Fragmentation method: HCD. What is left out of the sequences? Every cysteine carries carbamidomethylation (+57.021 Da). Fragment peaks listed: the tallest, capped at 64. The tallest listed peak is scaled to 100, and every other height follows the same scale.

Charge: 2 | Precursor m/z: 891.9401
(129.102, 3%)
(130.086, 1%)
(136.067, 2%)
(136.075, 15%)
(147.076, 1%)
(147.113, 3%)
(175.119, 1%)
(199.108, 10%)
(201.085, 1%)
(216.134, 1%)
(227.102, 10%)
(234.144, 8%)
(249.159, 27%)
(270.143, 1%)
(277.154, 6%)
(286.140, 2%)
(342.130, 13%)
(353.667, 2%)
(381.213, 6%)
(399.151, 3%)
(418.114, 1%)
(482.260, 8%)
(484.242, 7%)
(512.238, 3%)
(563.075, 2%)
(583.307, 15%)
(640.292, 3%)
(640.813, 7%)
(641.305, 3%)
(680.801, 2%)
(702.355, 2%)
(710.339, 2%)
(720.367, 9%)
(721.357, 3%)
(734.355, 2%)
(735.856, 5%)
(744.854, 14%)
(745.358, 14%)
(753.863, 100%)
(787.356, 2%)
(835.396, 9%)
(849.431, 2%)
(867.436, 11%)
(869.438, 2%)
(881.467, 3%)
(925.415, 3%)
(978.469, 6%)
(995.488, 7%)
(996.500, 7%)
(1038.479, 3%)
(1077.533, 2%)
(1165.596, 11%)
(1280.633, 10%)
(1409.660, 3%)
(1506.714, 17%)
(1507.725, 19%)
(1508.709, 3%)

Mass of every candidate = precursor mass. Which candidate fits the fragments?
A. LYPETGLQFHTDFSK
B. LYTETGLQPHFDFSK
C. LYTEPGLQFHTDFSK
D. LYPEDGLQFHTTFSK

Choice D (LYPEDGLQFHTTFSK). A count of matched b and y ions gives 11 for A, 7 for B, 8 for C and 16 for D.

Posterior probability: 0.99
Peak identities: 129.102: y1-H2O+ | 130.086: y1-NH3+ | 136.075: imm(Y) | 147.113: y1+ | 199.108: PE-CO internal | 216.134: y2-H2O+ | 227.102: PE internal | 234.144: y2+ | 249.159: a2+ | 277.154: b2+ | 286.140: DGL internal | 342.130: PED internal | 381.213: y3+ | 399.151: PEDG internal | 482.260: y4+ | 583.307: y5+ | 640.292: PEDGLQ internal | 640.813: y11++ | 702.355: y6-H2O+ | 720.367: y6+ | 744.854: y13-H2O++ | 745.358: y13-NH3++ | 753.863: y13++ | 835.396: y14++ | 849.431: y7-H2O+ | 867.436: y7+ | 978.469: y8-NH3+ | 995.488: y8+ | 1165.596: y10+ | 1280.633: y11+ | 1409.660: y12+ | 1506.714: y13+ | 1507.725: y13+ 13C